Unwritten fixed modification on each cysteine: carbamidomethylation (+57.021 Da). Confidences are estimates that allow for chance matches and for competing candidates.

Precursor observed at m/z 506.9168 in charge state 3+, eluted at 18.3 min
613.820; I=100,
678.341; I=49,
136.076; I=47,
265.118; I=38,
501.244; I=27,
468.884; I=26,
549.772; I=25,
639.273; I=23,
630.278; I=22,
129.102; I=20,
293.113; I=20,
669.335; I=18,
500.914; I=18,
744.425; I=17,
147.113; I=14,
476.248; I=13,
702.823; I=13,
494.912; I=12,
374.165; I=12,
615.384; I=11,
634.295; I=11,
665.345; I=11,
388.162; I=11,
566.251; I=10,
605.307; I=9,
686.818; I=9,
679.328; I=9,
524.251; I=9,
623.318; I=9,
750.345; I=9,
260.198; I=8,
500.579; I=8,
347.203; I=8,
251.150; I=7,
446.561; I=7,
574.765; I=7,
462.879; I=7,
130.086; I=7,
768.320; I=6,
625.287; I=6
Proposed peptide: YEKCGHENLQLK
Posterior probability: 99%
Modified residues: only the fixed ones
Chemical formula: C65H103N19O21S
Precursor mass error: -0.7 ppm
Intensity explained: 69%
Bonds covered: 8 of 11
Stretches of unproven order: C4-H6, N8-L9
Labelled peaks: 147.113 = y1; 260.198 = y2; 615.384 = y5; 744.425 = y6; 549.772 = y9^2; 613.820 = y10^2; 678.341 = y11^2; 293.113 = b2; 388.162 = b6^2; 566.251 = b9^2; 630.278 = b10^2; 686.818 = b11^2; 129.102 = y1-H2O; 130.086 = y1-NH3; 605.307 = y10-NH3^2; 669.335 = y11-H2O^2; 265.118 = a2; 500.914 = parent-H2O^3; 501.244 = parent-NH3^3; 136.076 = imm Y

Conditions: Conditions of this sample: run type: standard. Frag. method: HCD. Origin: chemical peptide synthesis.